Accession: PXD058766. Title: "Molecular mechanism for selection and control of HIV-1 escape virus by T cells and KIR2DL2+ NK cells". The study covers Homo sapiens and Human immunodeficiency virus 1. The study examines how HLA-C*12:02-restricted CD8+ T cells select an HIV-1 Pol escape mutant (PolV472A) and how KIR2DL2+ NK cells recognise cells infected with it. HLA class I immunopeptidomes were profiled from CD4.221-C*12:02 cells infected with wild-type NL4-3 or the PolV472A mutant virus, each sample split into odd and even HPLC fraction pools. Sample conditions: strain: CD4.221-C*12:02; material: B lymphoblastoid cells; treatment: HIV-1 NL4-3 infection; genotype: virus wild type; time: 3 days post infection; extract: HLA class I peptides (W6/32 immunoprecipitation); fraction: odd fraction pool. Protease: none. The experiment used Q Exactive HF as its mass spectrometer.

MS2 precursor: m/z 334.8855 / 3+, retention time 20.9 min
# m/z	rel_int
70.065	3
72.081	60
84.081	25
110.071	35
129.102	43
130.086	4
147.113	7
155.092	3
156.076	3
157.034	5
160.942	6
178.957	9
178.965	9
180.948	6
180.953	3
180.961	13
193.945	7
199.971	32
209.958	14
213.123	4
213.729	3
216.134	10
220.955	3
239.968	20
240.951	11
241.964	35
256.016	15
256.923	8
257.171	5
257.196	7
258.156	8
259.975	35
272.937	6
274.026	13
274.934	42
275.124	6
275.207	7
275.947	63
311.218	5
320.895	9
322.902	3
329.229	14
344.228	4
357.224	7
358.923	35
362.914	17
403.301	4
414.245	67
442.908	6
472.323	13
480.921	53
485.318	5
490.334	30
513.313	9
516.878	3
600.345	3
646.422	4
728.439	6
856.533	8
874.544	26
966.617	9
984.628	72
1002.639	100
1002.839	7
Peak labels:
imm. V: 72.081
imm. K-NH3: 84.081
y1-H2O: 129.102
y1-NH3: 130.086
y1: 147.113
y2-H2O: 257.196
b2: 258.156
y2: 275.207
a3: 329.229
internal-SKK: 344.228
b3: 357.224
y3: 403.301
b4: 414.245
y4-H2O: 472.323
a5: 485.318
y4: 490.334
b5: 513.313
b6: 600.345
y6: 646.422
b7: 728.439
b8: 856.533
precursor: 1002.639
Top hit: RTVGVSKKK
Confidence in the match: 99%
Close rivals: -
Modifications: none
Theoretical neutral mass: 1001.6346 Da
Precursor mass error: +0.1 ppm
Intensity explained: 39%
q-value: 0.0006
From protein: Small ribosomal subunit protein uS13 (RPS18, P62269)
Location: 144-152
Species: Homo sapiens